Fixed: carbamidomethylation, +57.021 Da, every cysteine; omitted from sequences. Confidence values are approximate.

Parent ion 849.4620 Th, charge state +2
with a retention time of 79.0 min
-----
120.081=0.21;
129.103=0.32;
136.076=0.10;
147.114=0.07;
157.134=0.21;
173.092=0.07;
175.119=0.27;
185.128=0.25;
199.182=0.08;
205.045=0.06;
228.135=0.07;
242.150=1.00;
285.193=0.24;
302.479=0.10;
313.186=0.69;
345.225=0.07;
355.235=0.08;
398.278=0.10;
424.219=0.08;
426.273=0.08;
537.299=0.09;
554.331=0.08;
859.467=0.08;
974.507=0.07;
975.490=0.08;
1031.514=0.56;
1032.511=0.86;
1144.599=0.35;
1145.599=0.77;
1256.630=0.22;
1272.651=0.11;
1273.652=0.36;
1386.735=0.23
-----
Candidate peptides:
1) ALGALQLGDDSAAGLGIR	0.99
Monoisotopic mass: 1696.9108 Da
Error: -0.8 ppm
Backbone bonds with an ion: 9 of 17
Measured neutral mass: 1696.909 Da
Order not fixed by the main ion series: A1-L2, G8-D9, D10-L15, G16-I17
Fragment matches:
- 242.15: b3
- 313.19: b4
- 1031.51: y11
- 1144.60: y12
- 175.12: y1
- 185.13: b2
- 285.19: a4
- 157.13: a2
- 1272.65: y13
- 398.28: a5
- 537.30: b6-NH3
- 426.27: b5
- 355.24: int. LQL
- 859.47: y9
- 554.33: b6
- 228.14: int. GLG
- 345.23: y3

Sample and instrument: In terms of species, the sample is from Microbacterium sp. Experimental condition: strain: HG3. For digestion, trypsin was used. Instrument for these spectra: Q Exactive HF.